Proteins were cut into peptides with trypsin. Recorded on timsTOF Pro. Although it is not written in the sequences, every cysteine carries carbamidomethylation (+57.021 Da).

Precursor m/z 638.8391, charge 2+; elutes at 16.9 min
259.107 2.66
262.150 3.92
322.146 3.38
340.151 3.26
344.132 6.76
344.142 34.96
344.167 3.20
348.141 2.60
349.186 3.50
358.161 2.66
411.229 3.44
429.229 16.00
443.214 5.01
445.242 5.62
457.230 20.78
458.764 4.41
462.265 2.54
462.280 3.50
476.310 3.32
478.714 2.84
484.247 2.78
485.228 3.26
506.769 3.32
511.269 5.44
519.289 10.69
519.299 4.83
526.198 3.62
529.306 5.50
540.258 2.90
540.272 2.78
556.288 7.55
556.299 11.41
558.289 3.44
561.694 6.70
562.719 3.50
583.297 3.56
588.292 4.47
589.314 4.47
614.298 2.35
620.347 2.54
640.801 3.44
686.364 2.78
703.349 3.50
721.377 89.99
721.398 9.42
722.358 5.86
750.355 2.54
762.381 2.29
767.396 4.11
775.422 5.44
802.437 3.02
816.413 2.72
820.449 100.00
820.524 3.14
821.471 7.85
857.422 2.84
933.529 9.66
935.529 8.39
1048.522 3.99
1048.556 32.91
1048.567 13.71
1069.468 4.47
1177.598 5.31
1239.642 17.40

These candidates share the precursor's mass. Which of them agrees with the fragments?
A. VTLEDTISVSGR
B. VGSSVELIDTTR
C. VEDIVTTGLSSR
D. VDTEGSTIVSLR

The answer is VEDIVTTGLSSR, option C. How many b and y ions does each candidate match? 2 for A, 2 for B, 14 for C and 2 for D.

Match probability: 99%
Annotation:
* 262.150 = y2
* 340.151 = EDI-H2O internal
* 344.142 = b3
* 349.186 = y3
* 358.161 = EDI internal
* 445.242 = y4-NH3
* 457.230 = b4
* 458.764 = y9-NH3++
* 462.265 = y4
* 519.289 = y5
* 556.299 = b5
* 589.314 = y11++
* 620.347 = y6
* 721.377 = y7
* 802.437 = y8-H2O
* 820.449 = y8
* 933.529 = y9
* 1048.567 = y10
* 1177.598 = y11